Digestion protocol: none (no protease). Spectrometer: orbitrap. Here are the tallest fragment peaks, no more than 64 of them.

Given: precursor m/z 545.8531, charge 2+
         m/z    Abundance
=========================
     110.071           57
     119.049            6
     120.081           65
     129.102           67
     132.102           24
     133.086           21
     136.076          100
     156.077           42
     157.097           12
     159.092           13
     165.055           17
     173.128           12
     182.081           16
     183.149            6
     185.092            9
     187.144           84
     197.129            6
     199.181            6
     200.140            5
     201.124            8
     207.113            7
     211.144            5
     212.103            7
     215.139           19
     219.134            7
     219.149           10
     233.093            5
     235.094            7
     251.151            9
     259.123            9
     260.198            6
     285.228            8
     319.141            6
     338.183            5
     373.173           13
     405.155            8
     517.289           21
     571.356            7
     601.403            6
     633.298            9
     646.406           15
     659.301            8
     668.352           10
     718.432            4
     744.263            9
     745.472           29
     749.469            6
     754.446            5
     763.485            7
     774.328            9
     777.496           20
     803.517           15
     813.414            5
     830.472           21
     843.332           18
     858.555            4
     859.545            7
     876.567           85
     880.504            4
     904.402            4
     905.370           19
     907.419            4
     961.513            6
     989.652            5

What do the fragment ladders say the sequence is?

The neutral mass of the precursor (m/z 545.8531, 2+) is 1089.692 Da.

From a start of water plus a proton (19.018), the y ions read from the C-terminal end:
y1 132.102: +113.084 = L/I
y2 260.198: +128.096 = K
y 777.496: +517.298 = a stretch that the mass alone does not identify
y 876.567: +99.071 = V
y 989.652: +113.085 = L/I
From the end of the y ladder to the whole peptide (MH+): 101.05 = T

In the b series, reading runs from the N-terminus and begins at a proton (1.007):
b2 215.139: +214.132 = a gap that could be L/I + T
b 571.356: +356.217 = a stretch that the mass alone does not identify
b 718.432: +147.076 = F
MH+ - H2O - last b ion: 354.26 = a stretch that the mass alone does not identify

b 571.356 plus y 777.496 differs from the neutral mass plus two protons by 257.15 = a gap that could be E + K, or R + T
b 718.432 plus y 260.198 differs from the neutral mass plus two protons by 113.08 = L/I

Sequence with mass gaps: TLV(257.15 Da)FLKL. L stands for leucine or isoleucine, which have the same mass.

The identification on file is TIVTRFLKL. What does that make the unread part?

257.15: TR, 257.149 by calculation
Its calculated mass is 1089.691 Da, and the precursor gives 1089.692.

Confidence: near certain
Identified fragments:
876.567	y7
187.144	a2
120.081	F immonium
132.102	y1
777.496	y6
215.139	b2
571.356	b5
859.545	y7-NH3
260.198	y2
197.129	b2-H2O
989.652	y8
858.555	y7-H2O
718.432	b6